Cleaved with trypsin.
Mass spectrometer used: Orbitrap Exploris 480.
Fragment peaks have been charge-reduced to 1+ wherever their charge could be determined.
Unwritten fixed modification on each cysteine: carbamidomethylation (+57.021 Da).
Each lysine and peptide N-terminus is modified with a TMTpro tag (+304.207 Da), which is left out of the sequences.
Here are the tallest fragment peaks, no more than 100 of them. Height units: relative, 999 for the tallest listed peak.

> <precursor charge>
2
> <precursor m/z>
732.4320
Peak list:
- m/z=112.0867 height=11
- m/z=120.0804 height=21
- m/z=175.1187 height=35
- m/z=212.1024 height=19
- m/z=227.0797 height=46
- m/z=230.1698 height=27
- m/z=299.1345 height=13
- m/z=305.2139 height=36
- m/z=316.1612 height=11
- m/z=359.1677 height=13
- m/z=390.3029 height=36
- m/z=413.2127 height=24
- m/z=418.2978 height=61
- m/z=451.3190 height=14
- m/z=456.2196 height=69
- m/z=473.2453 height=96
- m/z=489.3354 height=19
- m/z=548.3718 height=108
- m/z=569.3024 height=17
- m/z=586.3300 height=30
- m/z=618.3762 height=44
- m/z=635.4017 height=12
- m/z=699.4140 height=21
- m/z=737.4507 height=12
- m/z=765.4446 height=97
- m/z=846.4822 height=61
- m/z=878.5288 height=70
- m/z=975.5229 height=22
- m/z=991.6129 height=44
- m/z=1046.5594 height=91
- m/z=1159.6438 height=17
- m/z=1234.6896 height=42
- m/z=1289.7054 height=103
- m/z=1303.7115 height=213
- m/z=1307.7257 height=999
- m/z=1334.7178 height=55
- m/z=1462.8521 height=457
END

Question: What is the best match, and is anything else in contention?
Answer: LAEFILPGGSR, 99%

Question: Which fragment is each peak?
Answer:
112.0867 → R-NH3 immonium
120.0804 → F immonium
175.1187 → y1
212.1024 → int. PGG
299.1345 → int. PGGS
305.2139 → tag ion
359.1677 → y4-NH3
390.3029 → a1
418.2978 → b1
456.2196 → y5-NH3
473.2453 → y5
489.3354 → b2
569.3024 → y6-NH3
586.3300 → y6
618.3762 → b3
699.4140 → y7
737.4507 → a4
765.4446 → b4
846.4822 → y8
878.5288 → b5
975.5229 → y9
991.6129 → b6
1046.5594 → y10

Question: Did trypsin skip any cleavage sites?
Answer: There are none.

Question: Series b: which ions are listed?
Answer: b1, b2, b3, b4, b5 and b6.

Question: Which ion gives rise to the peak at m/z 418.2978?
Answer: The peak at m/z 418.2978 belongs to b1, i.e. the first residue (L), charge 1+.